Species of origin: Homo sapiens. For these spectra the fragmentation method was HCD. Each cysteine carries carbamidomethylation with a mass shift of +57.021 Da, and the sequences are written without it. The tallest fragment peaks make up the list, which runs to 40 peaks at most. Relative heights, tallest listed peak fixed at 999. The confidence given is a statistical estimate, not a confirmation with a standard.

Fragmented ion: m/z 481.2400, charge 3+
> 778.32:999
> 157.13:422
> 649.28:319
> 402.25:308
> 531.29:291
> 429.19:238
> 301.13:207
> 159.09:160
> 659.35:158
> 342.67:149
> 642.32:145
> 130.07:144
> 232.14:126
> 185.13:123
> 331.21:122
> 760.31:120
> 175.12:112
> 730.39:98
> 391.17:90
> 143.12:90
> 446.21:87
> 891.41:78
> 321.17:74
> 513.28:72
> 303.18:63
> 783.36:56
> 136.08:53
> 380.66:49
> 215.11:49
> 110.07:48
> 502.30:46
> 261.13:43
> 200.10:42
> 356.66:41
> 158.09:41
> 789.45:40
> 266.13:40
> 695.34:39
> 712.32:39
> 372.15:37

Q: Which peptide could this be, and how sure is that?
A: YHQPWAQEAVGR, 99%

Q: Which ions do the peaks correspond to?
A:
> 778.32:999 unassigned
> 157.13:422 unassigned
> 649.28:319 unassigned
> 402.25:308 y4
> 531.29:291 y5
> 429.19:238 b3
> 301.13:207 b2
> 159.09:160 imm. W
> 659.35:158 y6
> 342.67:149 unassigned
> 642.32:145 y6-NH3
> 130.07:144 unassigned
> 232.14:126 y2
> 185.13:123 unassigned
> 331.21:122 y3
> 760.31:120 unassigned
> 175.12:112 y1
> 730.39:98 y7
> 391.17:90 unassigned
> 143.12:90 unassigned
> 446.21:87 unassigned
> 891.41:78 unassigned
> 321.17:74 y6-H2O++
> 513.28:72 y5-H2O
> 303.18:63 unassigned
> 783.36:56 b6
> 136.08:53 imm. Y
> 380.66:49 unassigned
> 215.11:49 y2-NH3
> 110.07:48 imm. H
> 502.30:46 unassigned
> 261.13:43 unassigned
> 200.10:42 int. AQ
> 356.66:41 b5++
> 158.09:41 y1-NH3
> 789.45:40 unassigned
> 266.13:40 int. HQ
> 695.34:39 unassigned
> 712.32:39 b5
> 372.15:37 unassigned

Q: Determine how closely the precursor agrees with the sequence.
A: The computed m/z is 481.2372; the error is therefore +5.8 ppm.

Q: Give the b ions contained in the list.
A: b2, b3, b5 and b6.

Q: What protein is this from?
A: SWI/SNF-related matrix-associated actin-dependent regulator of chromatin subfamily D member 2 (SMARCD2, Q92925), residues 498 to 509.